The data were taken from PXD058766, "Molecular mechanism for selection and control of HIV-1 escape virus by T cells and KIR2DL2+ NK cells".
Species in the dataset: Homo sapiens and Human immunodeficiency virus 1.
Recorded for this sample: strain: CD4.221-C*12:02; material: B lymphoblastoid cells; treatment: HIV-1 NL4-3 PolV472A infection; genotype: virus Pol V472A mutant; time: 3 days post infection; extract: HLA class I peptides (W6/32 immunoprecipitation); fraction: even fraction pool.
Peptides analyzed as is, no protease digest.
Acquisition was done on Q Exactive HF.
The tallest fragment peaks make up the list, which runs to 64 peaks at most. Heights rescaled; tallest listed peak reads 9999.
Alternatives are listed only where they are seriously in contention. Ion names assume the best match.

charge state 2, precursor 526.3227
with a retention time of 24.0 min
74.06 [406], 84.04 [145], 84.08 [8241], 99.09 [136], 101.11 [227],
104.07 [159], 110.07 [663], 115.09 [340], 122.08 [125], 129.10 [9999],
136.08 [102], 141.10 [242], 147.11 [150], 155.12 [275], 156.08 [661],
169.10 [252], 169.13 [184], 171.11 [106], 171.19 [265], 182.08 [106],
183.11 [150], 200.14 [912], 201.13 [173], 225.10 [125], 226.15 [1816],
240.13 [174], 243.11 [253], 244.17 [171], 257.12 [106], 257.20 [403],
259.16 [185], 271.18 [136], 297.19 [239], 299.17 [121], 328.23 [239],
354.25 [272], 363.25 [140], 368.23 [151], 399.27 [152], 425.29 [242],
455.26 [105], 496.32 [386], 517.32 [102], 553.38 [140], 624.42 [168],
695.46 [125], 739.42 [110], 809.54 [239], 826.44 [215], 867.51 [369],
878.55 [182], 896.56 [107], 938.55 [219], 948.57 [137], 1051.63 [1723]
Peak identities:
84.04: immonium Q-NH3
84.08: immonium K-NH3
101.11: immonium K
110.07: immonium H
156.08: y1
225.10: y2-H2O
243.11: y2
455.26: y4
517.32: prec-H2O++
739.42: y6
809.54: b7
867.51: y7
878.55: b8-H2O
896.56: b8
938.55: y8
1051.63: prec
Call: IAKQRIVSH 0.90
Mods: none | Theoretical neutral mass: 1050.6298 Da | Share of listed intensity explained: 40% | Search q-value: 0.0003 | From protein: GEM-interacting protein (GMIP, Q9P107) | Protein's organism: Homo sapiens | Order not fixed by the main ion series: Q4-R5, I6-V7